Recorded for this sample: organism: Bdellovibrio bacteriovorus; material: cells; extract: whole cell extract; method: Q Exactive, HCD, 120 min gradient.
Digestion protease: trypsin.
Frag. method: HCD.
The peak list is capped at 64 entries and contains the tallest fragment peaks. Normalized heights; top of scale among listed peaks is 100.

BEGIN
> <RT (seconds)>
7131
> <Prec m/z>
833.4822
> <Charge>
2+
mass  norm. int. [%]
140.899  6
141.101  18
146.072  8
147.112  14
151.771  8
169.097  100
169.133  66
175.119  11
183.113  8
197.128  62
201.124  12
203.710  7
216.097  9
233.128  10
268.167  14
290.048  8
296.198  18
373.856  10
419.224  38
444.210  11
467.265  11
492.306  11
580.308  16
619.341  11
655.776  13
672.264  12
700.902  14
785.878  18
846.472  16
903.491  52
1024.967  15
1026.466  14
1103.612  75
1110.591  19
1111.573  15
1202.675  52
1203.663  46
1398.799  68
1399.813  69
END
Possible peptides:
- APVPVVSIGNLTVGGTGK | 99%
Elemental formula: C74H128N20O23
Calculated mass: 1664.9461 Da
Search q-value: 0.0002
From protein: Tetraacyldisaccharide 4'-kinase (lpxK, Q6MMX4)
Position in protein: 33-50
Residues the ladder does not order: A1-P2, P4-V5, S7-I8, N10-L11, T12-V13, G14-G17
Peak identities: 141.101 a2 | 147.112 y1 | 169.097 b2 | 169.133 int. PV-CO | 183.113 int. SI-H2O | 197.128 int. PV | 201.124 int. SI | 216.097 int. GGT | 268.167 b3 | 296.198 int. VPV | 419.224 y5 | 619.341 y7 | 846.472 y9 | 903.491 y10 | 1103.612 y12 | 1202.675 y13 | 1398.799 y15 | 1399.813 y15 isotope